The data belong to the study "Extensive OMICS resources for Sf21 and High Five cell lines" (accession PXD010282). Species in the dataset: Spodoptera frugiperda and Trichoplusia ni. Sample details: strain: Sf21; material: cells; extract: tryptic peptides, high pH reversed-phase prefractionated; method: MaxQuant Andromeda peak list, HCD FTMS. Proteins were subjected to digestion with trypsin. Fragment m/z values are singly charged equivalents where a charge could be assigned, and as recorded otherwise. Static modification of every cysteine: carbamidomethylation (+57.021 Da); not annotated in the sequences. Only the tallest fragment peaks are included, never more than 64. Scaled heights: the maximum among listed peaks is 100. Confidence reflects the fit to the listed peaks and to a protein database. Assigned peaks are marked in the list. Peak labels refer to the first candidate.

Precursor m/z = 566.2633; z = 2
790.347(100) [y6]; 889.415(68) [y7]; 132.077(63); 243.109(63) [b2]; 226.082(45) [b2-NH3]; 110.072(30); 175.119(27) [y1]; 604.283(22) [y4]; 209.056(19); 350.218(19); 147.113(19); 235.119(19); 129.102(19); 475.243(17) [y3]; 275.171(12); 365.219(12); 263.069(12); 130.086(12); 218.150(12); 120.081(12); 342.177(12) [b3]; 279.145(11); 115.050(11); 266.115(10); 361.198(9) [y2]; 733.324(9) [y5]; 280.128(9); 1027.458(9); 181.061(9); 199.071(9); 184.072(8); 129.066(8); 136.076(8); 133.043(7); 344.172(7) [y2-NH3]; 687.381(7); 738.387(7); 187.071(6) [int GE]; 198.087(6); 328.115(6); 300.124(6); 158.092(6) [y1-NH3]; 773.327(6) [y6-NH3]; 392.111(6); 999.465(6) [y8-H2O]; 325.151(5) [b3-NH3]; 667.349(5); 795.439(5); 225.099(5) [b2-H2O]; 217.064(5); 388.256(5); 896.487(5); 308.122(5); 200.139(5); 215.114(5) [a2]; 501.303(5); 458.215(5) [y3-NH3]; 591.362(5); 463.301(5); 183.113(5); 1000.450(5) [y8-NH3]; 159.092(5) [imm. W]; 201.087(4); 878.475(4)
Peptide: NQVGEENWR (firm, 99%)
Mass error: +1.4 ppm
Cleavages seen: 7 of 8
Neutral mass: 1130.512 Da
Order not fixed by the main ion series: N1-Q2